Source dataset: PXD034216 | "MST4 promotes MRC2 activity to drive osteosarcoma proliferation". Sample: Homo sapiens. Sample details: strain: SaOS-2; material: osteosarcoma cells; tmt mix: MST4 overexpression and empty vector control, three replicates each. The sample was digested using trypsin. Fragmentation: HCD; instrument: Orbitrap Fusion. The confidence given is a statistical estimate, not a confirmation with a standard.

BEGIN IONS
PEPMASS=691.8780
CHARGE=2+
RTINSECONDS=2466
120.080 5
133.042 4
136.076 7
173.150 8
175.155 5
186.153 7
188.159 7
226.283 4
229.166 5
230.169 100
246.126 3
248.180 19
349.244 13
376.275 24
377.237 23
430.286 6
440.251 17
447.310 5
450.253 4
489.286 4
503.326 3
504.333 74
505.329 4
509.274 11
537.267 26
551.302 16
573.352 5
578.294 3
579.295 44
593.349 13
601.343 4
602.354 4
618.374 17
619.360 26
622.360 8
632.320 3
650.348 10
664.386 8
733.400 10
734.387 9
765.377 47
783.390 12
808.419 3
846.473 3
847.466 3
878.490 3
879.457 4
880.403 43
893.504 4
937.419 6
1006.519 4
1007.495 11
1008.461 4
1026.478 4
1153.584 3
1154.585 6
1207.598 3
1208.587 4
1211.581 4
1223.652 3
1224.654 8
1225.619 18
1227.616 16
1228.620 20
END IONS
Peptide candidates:
  [TMT6plex]-FC[Carbamidomethyl]LDNGAK[TMT6plex] (prob. 99%)
Chemical formula: C55[13C]8H101N13[15N]2O17S | Theoretical neutral mass: 1381.7430 Da | Share of listed intensity explained: 48% | Protein match: Phosphoglycerate kinase 1 (PGK1, P00558) | Protein positions: 49-56 | Order taken from the database: none
Assigned peaks:
intact tag: 230.17
y3: 504.33
b4: 765.38
b2: 537.27
y1: 376.28
b1: 377.24
y4: 618.37
a1: 349.24
a2: 509.27
b3: 650.35
y5: 733.40
a3: 622.36
y2-NH3: 430.29
y2: 447.31
imm. F: 120.08
y4-NH3: 601.34
y7: 1006.52
imm. C(cam): 133.04